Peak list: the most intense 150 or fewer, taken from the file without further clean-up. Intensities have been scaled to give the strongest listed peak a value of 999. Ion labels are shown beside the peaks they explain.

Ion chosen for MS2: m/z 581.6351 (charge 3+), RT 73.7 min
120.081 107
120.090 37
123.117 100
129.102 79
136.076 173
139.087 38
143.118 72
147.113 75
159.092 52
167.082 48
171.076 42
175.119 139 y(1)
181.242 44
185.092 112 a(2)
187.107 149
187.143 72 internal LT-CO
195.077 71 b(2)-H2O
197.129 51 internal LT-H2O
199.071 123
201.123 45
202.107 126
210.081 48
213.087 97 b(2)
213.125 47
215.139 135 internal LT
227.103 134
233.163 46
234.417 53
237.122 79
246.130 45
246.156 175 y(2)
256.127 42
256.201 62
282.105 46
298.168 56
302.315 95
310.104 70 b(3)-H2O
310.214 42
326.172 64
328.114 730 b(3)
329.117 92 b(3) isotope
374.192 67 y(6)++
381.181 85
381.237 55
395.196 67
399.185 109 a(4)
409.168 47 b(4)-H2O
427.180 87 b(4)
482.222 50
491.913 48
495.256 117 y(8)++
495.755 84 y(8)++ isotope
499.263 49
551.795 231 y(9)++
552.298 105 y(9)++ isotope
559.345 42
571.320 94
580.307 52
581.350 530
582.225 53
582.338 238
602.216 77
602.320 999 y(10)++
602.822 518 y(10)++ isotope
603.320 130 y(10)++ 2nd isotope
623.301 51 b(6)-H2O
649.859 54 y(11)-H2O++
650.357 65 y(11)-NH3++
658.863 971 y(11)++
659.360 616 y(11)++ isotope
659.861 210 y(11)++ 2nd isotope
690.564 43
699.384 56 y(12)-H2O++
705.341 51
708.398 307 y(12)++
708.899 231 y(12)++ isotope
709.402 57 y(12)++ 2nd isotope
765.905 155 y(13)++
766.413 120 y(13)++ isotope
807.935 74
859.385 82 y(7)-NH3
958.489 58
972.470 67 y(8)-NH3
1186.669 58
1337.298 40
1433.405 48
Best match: (+26.02)-EGDVLTLLESEREAR - 0.85
Modifications: an acetaldehyde adduct on the N-terminus; Theoretical neutral mass: 1741.8846 Da; Precursor mass error: -0.7 ppm; Share of listed intensity explained: 65%; Protein's organism: Mus musculus; Measured neutral mass: 1741.883 Da

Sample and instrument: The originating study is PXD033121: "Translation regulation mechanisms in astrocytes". Source species: Mus musculus. The protease here was trypsin. These are HCD spectra acquired on Q Exactive HF.